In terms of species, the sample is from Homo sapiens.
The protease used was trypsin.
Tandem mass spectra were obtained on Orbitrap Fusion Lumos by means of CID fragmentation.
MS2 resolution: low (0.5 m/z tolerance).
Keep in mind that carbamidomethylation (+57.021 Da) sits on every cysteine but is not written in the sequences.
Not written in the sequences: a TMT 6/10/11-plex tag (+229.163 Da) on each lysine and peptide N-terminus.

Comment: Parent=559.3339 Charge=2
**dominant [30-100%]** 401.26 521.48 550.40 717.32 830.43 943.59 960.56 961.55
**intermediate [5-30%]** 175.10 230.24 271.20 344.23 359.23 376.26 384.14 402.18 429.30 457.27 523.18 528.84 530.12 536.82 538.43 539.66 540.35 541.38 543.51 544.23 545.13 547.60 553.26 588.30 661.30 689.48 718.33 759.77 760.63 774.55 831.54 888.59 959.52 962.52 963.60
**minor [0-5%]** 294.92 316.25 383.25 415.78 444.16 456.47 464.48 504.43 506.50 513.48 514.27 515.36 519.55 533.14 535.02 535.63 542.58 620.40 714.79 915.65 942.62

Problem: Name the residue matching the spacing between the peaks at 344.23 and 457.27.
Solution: The spacing of 113.04 matches leucine or isoleucine (L/I), whose residue mass is 113.08.

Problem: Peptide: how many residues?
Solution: It has 7 residues.

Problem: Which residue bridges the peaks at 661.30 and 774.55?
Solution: Measured gap 113.25 versus residue mass 113.08: a match to leucine or isoleucine (L/I).

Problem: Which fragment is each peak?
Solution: y1 175.10, y3 401.26, y5 661.30, y6 774.55, b1 344.23, b2 457.27, b3 588.30, b4 717.32, b5 830.43, b6 943.59, y2-NH3 271.20, y3-H2O 383.25, a1 316.25, a2 429.30, precursor-H2O++ 550.40, y3 isotope 402.18, b4 isotope 718.33, b5 isotope 831.54

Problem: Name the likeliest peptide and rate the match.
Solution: NIMEILR (confidence 99%)

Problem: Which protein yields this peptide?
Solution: Fibrinogen alpha chain (FGA, P02671), residues 108 to 114.